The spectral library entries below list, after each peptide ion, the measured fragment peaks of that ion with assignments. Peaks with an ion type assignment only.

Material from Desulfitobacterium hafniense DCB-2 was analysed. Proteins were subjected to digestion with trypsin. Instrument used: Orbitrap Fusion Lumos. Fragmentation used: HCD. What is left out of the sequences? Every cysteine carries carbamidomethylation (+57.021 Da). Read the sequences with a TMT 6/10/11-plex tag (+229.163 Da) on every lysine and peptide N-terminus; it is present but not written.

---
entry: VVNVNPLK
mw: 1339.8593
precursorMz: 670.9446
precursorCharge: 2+
mz_values: [212.10,214.12,230.17,301.25,313.19,329.24,376.28,400.32,428.31,489.36,514.36,542.35,568.41,586.42,613.43,641.42,662.43,683.43,700.46,727.47,755.47,799.53,852.52,896.55,913.57,937.61,965.61,1012.64]
intensity_values: [1,8,100,25,2,36,28,4,17,4,6,33,2,47,9,13,5,3,15,5,24,5,2,3,9,2,3,9]
assignment: ["int NP","int VN","whole tag","a1","int VNV","b1","y1","a2","b2","y2","a3","b3","y3-H2O","y3","a4","b4","precursor-NH3^2","y4-NH3","y4","a5","b5","y5","b6","y6-NH3","y6","a7","b7","y7"]
Probability correct: 0.99

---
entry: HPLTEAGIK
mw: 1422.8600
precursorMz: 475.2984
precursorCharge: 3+
mz_values: [102.06,173.09,183.08,183.15,184.12,201.09,203.11,211.15,213.09,215.14,230.17,231.10,232.65,245.19,284.13,289.19,294.19,302.14,312.20,330.71,339.24,339.72,359.26,367.24,376.28,395.23,404.24,441.24,464.29,489.37,546.39,549.38,577.38,617.43,660.41,678.42,728.46,746.47,807.47,847.52,935.53]
intensity_values: [3,2,3,23,7,1,8,3,2,1,46,7,6,1,1,5,10,2,3,29,19,4,1,100,58,5,3,1,5,9,30,3,8,18,3,2,3,4,2,6,2]
assignment: ["immonium E","int EA-CO","int EA-H2O","int PL-CO","b1^2","int EA","int TE-CO","int PL","int TE-H2O","int LT","whole tag","int TE","b2^2","y2^2","int TEA-H2O","b3^2","int PLT-H2O","int TEA","int PLT","b4-H2O^2","a1","b4^2","y1-NH3","b1","y1","b5-H2O^2","b5^2","int PLTE","b2","y2","y3","a3","b3","y4","b4-H2O","b4","y5-H2O","y5","b5","y6","b7"]
Probability correct: 0.99